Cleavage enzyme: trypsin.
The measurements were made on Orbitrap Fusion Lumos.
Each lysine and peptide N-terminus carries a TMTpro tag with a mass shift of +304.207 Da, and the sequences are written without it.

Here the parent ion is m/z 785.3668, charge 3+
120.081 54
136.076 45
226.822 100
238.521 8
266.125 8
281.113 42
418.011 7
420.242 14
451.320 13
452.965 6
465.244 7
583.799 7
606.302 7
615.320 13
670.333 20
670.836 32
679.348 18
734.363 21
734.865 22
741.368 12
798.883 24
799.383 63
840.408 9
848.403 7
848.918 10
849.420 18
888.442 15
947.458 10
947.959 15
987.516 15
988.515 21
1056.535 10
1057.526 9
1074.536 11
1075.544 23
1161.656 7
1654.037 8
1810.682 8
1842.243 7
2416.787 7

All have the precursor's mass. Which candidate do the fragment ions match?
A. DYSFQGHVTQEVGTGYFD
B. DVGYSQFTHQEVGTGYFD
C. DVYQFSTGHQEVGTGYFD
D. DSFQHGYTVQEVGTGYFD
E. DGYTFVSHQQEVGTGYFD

The answer is E.

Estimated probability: 0.99
Assignments: {"120.081": "immonium F", "136.076": "immonium Y", "266.125": "internal-HQ", "281.113": "y2+", "420.242": "b1+", "606.302": "b8++", "670.333": "b9++", "670.836": "b9++ 13C", "734.363": "b10++", "734.865": "b10++ 13C", "741.368": "b4+", "798.883": "b11++", "848.403": "b12++", "888.442": "b5+", "947.458": "b15-NH3++", "947.959": "b15-NH3++ 13C", "987.516": "b6+", "1056.535": "b7-H2O+", "1074.536": "b7+"}